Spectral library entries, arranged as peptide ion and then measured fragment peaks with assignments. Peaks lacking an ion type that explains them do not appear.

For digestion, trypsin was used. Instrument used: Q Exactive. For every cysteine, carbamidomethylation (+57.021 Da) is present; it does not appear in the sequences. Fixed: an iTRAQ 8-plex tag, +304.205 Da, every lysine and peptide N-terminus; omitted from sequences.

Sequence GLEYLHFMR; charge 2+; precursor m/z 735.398
110.0714;100 [imm. H]
136.0752;38 [imm. Y]
175.1187;53 [y1]
305.2074;34 [tag ion]
362.2271;45 [b1]
453.2270;12 [y3]
509.2842;15 [b6(2+)]
590.2838;15 [y4]
604.3558;15 [b3]
767.4136;17 [b4]
880.4948;14 [b5]
995.4671;15 [y7]
Posterior probability: 0.99

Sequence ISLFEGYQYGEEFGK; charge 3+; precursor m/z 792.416
101.0711;13 [imm. Q]
102.0553;10 [imm. E]
136.0756;100 [imm. Y]
187.0710;13 [int(EG)]
193.0965;11 [int(GY-CO)]
221.0915;12 [int(GY)]
259.0916;20 [int(EE)]
305.2088;14 [tag ion]
418.2916;29 [b1]
451.3148;24 [y1]
505.3261;12 [b2]
508.3364;30 [y2]
618.4064;18 [b3]
655.4050;20 [y3]
765.4797;14 [b4]
784.4532;8 [y4]
894.5193;15 [b5]
951.5444;27 [b6]
970.5098;9 [y6]
1114.6014;10 [b7]
1242.6610;10 [b8]
Posterior probability: 0.99

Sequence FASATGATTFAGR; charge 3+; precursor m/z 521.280
112.0869;13 [imm. R-NH3]
131.0813;12 [int(AS-CO)]
141.0656;22 [int(AS-H2O)]
158.0918;27 [y1-NH3]
159.0757;36 [int(AS)]
173.0916;13 [int(AT)]
175.1189;42 [y1]
215.1128;12 [y2-NH3]
303.1754;42 [y3]
424.2790;25 [a1]
450.2438;72 [y4]
452.2759;100 [b1]
523.3106;70 [b2]
551.2925;55 [y5]
592.3356;63 [b3-H2O]
610.3441;65 [b3]
652.3403;59 [y6]
681.3833;23 [b4]
723.3748;27 [y7]
762.3859;12 [y8-H2O]
780.4026;60 [y8]
839.4446;13 [b6]
881.4357;14 [y9]
Posterior probability: 0.99

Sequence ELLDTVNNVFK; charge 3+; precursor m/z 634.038
102.0554;13 [imm. E]
305.2103;26 [tag ion]
434.2520;45 [b1]
451.3155;100 [y1]
547.3376;49 [b2]
598.3846;73 [y2]
660.4226;24 [b3]
775.4483;42 [b4]
858.4844;23 [b5-H2O]
876.4937;28 [b5]
Posterior probability: 0.99